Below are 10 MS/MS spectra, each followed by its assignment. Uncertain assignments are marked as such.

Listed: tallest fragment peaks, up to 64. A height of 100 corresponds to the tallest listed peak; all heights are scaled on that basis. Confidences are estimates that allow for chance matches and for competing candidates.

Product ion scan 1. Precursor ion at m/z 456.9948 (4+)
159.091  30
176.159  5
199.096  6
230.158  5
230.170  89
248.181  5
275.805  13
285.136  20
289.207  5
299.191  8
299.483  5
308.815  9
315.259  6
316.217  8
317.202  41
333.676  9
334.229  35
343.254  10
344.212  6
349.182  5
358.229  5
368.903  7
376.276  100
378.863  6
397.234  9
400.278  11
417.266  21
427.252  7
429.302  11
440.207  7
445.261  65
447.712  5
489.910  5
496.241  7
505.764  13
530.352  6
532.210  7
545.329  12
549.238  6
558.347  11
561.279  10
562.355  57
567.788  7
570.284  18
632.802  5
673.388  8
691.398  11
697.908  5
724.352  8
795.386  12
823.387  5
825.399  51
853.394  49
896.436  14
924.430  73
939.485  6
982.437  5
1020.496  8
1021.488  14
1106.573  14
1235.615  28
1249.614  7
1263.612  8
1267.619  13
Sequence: (+229.16)-SQLQEAPLEWK(+229.16) plus a calcium ion in place of two protons (+37.947 Da), site not determined, 90%
Observed mass: 1823.950 Da
Peak labels:
376.28,y1 +K(+229.16)
562.36,y2 +W
691.40,y3 +E
570.28,y7^2
1267.62,y8 +Q
317.20,b1 +(+229.16)-S
445.26,b2 +Q
558.35,b3 +L
853.39,b5 +QE(+37.95)
924.43,b6 +A
1021.49,b7 +P
1263.61,b9 +LE
545.33,y2-NH3
673.39,y3-H2O
561.28,y7-H2O^2
1249.61,y8-H2O
427.25,b2-H2O
289.21,a1
417.27,a2
530.35,a3
825.40,a5
896.44,a6
1235.62,a9
159.09,immonium W
230.17,intact tag

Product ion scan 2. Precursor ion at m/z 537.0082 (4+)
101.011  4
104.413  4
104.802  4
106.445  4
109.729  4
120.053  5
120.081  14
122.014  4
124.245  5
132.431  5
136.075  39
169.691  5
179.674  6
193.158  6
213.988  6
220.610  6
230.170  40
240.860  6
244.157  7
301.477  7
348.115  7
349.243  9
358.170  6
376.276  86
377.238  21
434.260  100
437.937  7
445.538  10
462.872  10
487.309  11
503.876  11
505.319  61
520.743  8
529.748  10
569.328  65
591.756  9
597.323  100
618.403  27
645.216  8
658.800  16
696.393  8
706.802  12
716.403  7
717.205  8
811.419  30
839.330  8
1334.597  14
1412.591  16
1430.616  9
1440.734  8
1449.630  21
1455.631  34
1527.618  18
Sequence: (+229.16)-FGYVDFESAEDLEK(+229.16), carrying a calcium ion in place of two protons (+37.947 Da) at an undetermined site, 90%
Observed mass: 2144.004 Da
Peak labels:
376.28,y1 +K(+229.16)
505.32,y2 +E
618.40,y3 +L
529.75,y7^2
1334.60,y9 +FE
1449.63,y10 +D
377.24,b1 +(+229.16)-F
434.26,b2 +G
597.32,b3 +Y
696.39,b4 +V
811.42,b5 +D
1412.59,b10
1527.62,b11 +D
487.31,y2-H2O
244.16,y2-H2O^2
716.40,y4-NH3
520.74,y7-H2O^2
658.80,y9-H2O^2
349.24,a1
569.33,a3
120.08,immonium F
136.08,immonium Y
230.17,intact tag

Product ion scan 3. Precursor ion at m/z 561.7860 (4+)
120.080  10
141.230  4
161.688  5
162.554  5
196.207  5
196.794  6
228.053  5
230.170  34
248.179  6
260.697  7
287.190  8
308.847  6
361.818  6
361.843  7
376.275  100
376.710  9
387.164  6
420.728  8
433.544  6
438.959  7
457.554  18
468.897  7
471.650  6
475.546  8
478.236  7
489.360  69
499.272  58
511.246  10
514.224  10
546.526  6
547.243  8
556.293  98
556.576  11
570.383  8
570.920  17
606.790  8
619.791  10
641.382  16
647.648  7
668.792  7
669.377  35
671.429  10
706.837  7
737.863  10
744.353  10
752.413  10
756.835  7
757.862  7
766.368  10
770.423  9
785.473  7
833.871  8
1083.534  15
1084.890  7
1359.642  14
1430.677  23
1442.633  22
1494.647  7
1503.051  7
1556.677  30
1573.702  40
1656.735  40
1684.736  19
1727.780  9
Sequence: (+229.16)-GPDGLTAFEATDNQAIK(+229.16) plus a calcium ion in place of two protons (+37.947 Da), site not determined, 90%
Observed mass: 2243.115 Da
Peak labels:
376.28,y1 +K(+229.16)
489.36,y2 +I
478.24,y6^2
737.86,y11^2
287.19,b1 +(+229.16)-G
499.27,b3 +PD
556.29,b4 +G
669.38,b5 +L
770.42,b6 +T
1442.63,b12
1556.68,b13 +N
1684.74,b14 +Q
671.43,y4-NH3
785.47,y5-NH3
619.79,y9-H2O^2
752.41,b6-H2O
641.38,a5
1656.74,a14
120.08,immonium F
230.17,intact tag

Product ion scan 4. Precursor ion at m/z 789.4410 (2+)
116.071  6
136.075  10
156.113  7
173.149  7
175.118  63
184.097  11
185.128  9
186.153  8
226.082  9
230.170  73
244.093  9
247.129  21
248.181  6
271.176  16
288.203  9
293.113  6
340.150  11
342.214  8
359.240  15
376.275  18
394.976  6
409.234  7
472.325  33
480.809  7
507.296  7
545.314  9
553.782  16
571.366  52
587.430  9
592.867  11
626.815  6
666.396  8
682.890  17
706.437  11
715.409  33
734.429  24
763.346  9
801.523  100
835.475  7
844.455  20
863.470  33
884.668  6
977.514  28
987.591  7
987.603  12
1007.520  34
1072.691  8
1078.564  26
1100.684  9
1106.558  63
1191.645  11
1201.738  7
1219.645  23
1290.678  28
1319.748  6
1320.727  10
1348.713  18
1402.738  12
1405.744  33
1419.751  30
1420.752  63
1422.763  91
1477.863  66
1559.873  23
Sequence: (+229.16)-LK(+100.02)YENELALR, 90%
Observed mass: 1576.867 Da
Peak labels:
175.12,y1 +R
288.20,y2 +L
359.24,y3 +A
472.33,y4 +L
715.41,y6 +NE
844.46,y7 +E
1007.52,y8 +Y
571.37,b2 +(+229.16)-LK(+100.02)
734.43,b3 +Y
863.47,b4 +E
977.51,b5 +N
1106.56,b6 +E
553.78,b6^2
1219.65,b7 +L
1290.68,b8 +A
271.18,y2-NH3
342.21,y3-NH3
706.44,a3
835.48,a4
1078.56,a6
1191.65,a7
136.08,immonium Y
230.17,intact tag

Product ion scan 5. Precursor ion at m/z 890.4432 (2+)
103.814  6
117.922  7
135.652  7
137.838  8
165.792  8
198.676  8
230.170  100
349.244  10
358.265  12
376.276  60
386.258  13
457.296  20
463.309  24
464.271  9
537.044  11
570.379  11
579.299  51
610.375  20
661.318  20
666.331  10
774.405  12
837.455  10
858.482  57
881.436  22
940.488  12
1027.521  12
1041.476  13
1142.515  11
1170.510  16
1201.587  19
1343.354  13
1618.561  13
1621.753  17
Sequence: (+229.16)-FSN(+0.98)SSSSNEFSK(+229.16), 99%
Observed mass: 1778.872 Da
Peak labels:
376.28,y1 +K(+229.16)
463.31,y2 +S
610.38,y3 +F
940.49,y6 +SNE
1027.52,y7 +S
1201.59,y9 +SS
464.27,b2 +(+229.16)-FS
579.30,b3 +N(+0.98)
666.33,b4 +S
1041.48,b8
1170.51,b9 +E
358.27,y1-H2O
349.24,a1
1142.52,a9
881.44,precursor-H2O^2
230.17,intact tag

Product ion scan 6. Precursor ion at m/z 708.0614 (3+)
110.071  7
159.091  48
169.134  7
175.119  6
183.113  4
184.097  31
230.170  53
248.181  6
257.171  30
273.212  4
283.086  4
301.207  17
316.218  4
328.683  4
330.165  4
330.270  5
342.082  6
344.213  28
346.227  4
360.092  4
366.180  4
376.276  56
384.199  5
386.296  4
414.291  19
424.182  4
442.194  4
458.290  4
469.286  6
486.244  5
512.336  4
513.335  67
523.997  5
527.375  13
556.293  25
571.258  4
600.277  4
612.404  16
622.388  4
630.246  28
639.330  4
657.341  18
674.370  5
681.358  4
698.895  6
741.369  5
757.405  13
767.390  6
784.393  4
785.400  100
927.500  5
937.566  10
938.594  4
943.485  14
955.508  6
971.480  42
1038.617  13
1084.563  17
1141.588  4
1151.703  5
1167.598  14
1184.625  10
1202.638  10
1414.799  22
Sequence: (+229.16)-NPDTQWITK(+100.02)PVHK(+229.16), 90%
Observed mass: 2121.162 Da
Peak labels:
376.28,y1 +K(+229.16)
513.34,y2 +H
257.17,y2^2
612.40,y3 +V
937.57,y5 +K(+100.02)P
469.29,y5^2
1038.62,y6 +T
1151.70,y7 +I
344.21,b1 +(+229.16)-N
556.29,b3 +PD
657.34,b4 +T
785.40,b5 +Q
971.48,b6 +W
1084.56,b7 +I
639.33,b4-H2O
767.39,b5-H2O
1167.60,b8-H2O
316.22,a1
757.41,a5
943.49,a6
330.17,TK(+100.02) internal
442.19,PDTQ internal
110.07,immonium H
159.09,immonium W
230.17,intact tag

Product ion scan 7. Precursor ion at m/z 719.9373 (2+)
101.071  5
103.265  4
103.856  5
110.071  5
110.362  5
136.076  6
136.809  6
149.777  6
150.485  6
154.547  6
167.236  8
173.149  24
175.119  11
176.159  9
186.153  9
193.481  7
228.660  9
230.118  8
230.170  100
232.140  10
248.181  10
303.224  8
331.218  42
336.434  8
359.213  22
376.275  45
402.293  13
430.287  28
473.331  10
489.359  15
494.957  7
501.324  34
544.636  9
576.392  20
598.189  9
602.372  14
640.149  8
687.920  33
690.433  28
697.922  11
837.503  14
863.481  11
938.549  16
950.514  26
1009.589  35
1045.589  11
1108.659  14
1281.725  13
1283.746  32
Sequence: (+229.16)-TVATFNSIK(+229.16), 99%
Observed mass: 1437.860 Da
Peak labels:
376.28,y1 +K(+229.16)
489.36,y2 +I
576.39,y3 +S
690.43,y4 +N
837.50,y5 +F
938.55,y6 +T
1009.59,y7 +A
1108.66,y8 +V
331.22,b1 +(+229.16)-T
430.29,b2 +V
501.32,b3 +A
602.37,b4 +T
863.48,b6 +FN
950.51,b7 +S
1045.59,b8-H2O
303.22,a1
402.29,a2
473.33,a3
230.17,intact tag

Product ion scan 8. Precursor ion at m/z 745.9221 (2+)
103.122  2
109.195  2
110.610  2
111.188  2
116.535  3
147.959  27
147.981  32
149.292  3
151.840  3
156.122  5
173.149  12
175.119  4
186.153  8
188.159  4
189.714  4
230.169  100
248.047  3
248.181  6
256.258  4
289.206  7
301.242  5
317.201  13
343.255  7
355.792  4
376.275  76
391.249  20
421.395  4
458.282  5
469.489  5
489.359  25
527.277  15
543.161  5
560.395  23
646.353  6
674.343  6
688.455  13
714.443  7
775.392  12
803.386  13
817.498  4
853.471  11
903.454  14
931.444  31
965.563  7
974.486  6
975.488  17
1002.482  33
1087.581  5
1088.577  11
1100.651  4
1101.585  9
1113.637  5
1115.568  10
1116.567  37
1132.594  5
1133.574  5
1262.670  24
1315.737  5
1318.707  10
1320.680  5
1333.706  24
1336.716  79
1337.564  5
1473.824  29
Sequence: (+229.16)-SGH(+15.99)FEQAIK(+229.16), 75%
Observed mass: 1489.830 Da
Peak labels:
376.28,y1 +K(+229.16)
489.36,y2 +I
560.40,y3 +A
688.46,y4 +Q
817.50,y5 +E
317.20,b1 +(+229.16)-S
527.28,b3 +GH(+15.99)
674.34,b4 +F
803.39,b5 +E
931.44,b6 +Q
1002.48,b7 +A
1115.57,b8 +I
289.21,a1
646.35,a4
775.39,a5
903.45,a6
974.49,a7
230.17,intact tag

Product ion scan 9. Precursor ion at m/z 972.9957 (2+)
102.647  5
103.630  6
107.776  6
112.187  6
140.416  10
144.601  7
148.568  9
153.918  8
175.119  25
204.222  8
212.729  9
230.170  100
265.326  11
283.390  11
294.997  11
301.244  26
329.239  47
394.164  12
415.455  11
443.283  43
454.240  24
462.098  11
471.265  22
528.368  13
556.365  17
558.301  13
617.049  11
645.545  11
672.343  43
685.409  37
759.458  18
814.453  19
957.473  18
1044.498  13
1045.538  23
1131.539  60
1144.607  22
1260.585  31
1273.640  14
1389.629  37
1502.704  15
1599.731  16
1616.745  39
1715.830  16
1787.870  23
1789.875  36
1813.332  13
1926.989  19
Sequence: (+229.16)-VNLEESSGVENSPAGAR, 99%
Observed mass: 1943.977 Da
Peak labels:
175.12,y1 +R
471.27,y5
558.30,y6 +S
672.34,y7 +N
957.47,y10 +GVE
1044.50,y11 +S
1131.54,y12 +S
1260.59,y13 +E
1389.63,y14 +E
1502.70,y15 +L
1616.75,y16 +N
329.24,b1 +(+229.16)-V
443.28,b2 +N
556.37,b3 +L
685.41,b4 +E
814.45,b5 +E
1045.54,b8 +SSG
1144.61,b9 +V
1273.64,b10 +E
454.24,y5-NH3
1599.73,y16-NH3
301.24,a1
528.37,a3
230.17,intact tag

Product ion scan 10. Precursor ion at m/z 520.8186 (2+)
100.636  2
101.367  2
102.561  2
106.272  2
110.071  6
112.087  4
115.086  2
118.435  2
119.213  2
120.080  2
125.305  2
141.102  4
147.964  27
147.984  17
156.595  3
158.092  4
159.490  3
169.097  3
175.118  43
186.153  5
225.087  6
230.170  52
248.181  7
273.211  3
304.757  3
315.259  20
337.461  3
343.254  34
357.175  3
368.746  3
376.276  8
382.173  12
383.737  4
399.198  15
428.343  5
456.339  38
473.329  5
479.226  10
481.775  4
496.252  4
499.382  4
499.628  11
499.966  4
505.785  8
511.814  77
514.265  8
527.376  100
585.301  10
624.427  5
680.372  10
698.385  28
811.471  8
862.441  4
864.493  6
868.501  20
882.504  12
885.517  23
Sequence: (+229.16)-IIAPP(+15.99)ER, 60%; (+229.16)-IIAP(+15.99)PER, 5%
Observed mass: 1039.623 Da
Peak labels (best match):
175.12,y1 +R
514.27,y4 +PP(+15.99)E
585.30,y5 +A
698.39,y6 +I
343.25,b1 +(+229.16)-I
456.34,b2 +I
527.38,b3 +A
624.43,b4 +P
158.09,y1-NH3
399.20,y3-H2O
496.25,y4-H2O
680.37,y6-H2O
315.26,a1
428.34,a2
499.38,a3
511.81,precursor-H2O^2
141.10,AP-CO internal
169.10,AP internal
112.09,immonium R-NH3
230.17,intact tag

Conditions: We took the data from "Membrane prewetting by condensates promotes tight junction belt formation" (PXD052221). This one is from Canis lupus familiaris. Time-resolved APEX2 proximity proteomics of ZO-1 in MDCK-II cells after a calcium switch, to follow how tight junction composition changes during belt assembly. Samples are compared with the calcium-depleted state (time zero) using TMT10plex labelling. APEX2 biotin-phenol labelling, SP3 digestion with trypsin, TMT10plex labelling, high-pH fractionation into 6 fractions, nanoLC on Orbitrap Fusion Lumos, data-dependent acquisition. The digest was prepared with trypsin. The peptides were measured on Orbitrap Fusion Lumos.